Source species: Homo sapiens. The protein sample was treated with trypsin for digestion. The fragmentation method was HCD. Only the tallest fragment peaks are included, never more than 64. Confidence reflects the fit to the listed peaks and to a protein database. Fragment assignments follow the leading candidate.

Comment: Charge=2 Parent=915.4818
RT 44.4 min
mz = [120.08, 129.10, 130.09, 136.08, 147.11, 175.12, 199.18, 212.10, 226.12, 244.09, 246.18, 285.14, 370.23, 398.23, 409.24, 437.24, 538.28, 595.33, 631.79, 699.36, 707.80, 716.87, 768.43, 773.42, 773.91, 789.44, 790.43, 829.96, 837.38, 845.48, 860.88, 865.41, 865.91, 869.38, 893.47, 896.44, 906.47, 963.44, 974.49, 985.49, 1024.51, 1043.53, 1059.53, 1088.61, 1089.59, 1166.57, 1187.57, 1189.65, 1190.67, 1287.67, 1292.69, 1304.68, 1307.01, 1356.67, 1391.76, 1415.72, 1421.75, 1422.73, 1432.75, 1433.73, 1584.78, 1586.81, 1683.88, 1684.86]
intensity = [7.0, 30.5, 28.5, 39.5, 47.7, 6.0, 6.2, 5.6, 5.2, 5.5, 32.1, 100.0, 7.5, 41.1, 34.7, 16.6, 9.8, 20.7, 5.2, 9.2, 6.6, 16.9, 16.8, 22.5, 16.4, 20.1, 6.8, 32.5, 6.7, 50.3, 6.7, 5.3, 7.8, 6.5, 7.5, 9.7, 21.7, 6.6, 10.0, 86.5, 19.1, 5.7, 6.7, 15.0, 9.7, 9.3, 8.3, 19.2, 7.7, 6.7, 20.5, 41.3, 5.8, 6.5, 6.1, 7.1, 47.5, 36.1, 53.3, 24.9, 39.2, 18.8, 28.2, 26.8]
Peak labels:
  285.14 b2
  985.49 b8
  1432.75 y12
  845.48 y7
  147.11 y1
  1304.68 y11
  398.23 b3
  136.08 imm(Y)
  1584.78 b13
  409.24 y3
  829.96 y14^2
  246.18 y2
  129.10 y1-H2O
  130.09 y1-NH3
  1683.88 b14
  773.42 y13^2
  906.47 p-H2O^2
  595.33 y10^2
  1292.69 b11
  1189.65 y10
  716.87 y12^2
  437.24 int. PPLE
  1088.61 y9
  538.28 y4
  370.23 a3
  1415.72 y12-NH3
  1287.67 y11-NH3
  244.09 int. QD
Candidates:
#1 [+42.0106]-ELIQDTSRPPLEYVK (very strong)
Chemical formula: C82H132N20O27
Calculated mass: 1828.9571 Da
Precursor error: -4.4 ppm
Matched intensity: 68%
Bond coverage: 11 of 14
Neutral mass: 1828.949 Da
Order not fixed by the main ion series: S7-R8, P9-L11